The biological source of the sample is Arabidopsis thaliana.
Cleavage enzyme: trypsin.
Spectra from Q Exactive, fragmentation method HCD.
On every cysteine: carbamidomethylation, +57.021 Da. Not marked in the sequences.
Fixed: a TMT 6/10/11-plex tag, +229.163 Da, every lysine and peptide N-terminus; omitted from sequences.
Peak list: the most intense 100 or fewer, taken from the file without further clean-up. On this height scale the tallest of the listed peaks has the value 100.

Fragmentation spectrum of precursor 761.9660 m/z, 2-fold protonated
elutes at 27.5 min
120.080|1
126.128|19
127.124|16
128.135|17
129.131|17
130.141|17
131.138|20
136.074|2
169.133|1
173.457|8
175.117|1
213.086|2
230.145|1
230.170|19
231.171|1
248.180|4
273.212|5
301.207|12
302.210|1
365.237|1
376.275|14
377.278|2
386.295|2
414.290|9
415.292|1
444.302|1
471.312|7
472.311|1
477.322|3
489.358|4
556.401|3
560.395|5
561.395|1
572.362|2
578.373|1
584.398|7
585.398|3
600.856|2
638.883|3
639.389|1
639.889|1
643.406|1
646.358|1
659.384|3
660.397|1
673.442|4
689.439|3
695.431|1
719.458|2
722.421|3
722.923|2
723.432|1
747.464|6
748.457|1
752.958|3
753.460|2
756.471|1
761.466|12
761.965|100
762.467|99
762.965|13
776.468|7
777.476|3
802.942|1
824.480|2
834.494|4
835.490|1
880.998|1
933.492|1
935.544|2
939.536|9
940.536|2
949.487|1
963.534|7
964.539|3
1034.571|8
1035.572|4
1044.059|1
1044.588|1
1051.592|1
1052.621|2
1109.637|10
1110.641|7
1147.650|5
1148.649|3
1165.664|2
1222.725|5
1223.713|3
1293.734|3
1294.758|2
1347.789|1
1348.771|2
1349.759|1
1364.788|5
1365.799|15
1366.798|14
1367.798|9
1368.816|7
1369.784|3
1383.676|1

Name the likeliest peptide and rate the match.
AIGLYSEAIK, very high, 99%

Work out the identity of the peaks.
m/z 761.965: parent^2
m/z 762.467: parent^2 isotope
m/z 131.138: reporter
m/z 230.170: whole tag
m/z 126.128: reporter
m/z 129.131: reporter
m/z 130.141: reporter
m/z 128.135: reporter
m/z 127.124: reporter
m/z 376.275: y1
m/z 762.965: parent^2 2nd isotope
m/z 301.207: b1
m/z 1109.637: y8
m/z 939.536: y6
m/z 414.290: b2
m/z 1034.571: b8
m/z 963.534: b7
m/z 471.312: b3
m/z 584.398: b4
m/z 776.468: y5
m/z 1110.641: y8 isotope
m/z 747.464: b5
m/z 560.395: y3
m/z 1222.725: y9
m/z 1147.650: b9
m/z 273.212: a1
m/z 1035.572: b8 isotope
m/z 834.494: b6
m/z 489.358: y2
m/z 689.439: y4
m/z 585.398: b4 isotope
m/z 556.401: a4
m/z 752.958: parent-H2O^2
m/z 777.476: y5 isotope
m/z 1148.649: b9 isotope
m/z 964.539: b7 isotope
m/z 940.536: y6 isotope
m/z 1052.621: y7
m/z 386.295: a2
m/z 377.278: y1 isotope
m/z 753.460: parent-H2O^2 isotope
m/z 935.544: a7
m/z 136.074: immonium Y
m/z 472.311: b3 isotope
m/z 231.171: whole tag isotope
m/z 302.210: b1 isotope
m/z 561.395: y3 isotope
m/z 415.292: b2 isotope
m/z 835.490: b6 isotope